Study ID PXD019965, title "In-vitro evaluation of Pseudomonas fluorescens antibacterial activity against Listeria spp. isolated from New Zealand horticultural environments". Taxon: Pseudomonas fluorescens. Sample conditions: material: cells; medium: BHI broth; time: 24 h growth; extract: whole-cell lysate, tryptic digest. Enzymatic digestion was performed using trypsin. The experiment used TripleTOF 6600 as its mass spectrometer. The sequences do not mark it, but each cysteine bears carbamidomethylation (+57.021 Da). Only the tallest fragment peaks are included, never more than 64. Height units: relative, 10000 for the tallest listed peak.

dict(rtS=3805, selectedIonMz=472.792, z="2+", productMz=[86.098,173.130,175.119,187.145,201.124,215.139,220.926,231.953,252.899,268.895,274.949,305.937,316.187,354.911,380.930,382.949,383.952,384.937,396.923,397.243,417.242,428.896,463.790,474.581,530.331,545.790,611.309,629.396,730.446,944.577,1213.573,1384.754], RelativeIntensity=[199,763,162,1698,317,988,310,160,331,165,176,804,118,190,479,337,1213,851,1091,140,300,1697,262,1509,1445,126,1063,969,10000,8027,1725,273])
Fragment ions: 175.119: y1; 417.242: y3; 530.331: y4; 629.396: y5; 730.446: y6; 215.139: b2; 316.187: b3; 397.243: b4-H2O; 187.145: a2; 463.790: precursor-H2O(2+); 944.577: precursor; 173.130: internal TV-CO; 201.124: internal TV; 86.098: imm. L/I
Plausible peptides:
1. TITVLIER, probability 99%
Modifications: none | Formula: C42H77N11O13 | Calculated monoisotopic mass: 943.5702 Da | Explained intensity: 67% | Bonds covered: 5 of 7 | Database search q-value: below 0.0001 | Source protein: Small ribosomal subunit protein uS17 (rpsQ, Q3K5Z7) | Taxon: Pseudomonas fluorescens | Observed mass: 943.569 Da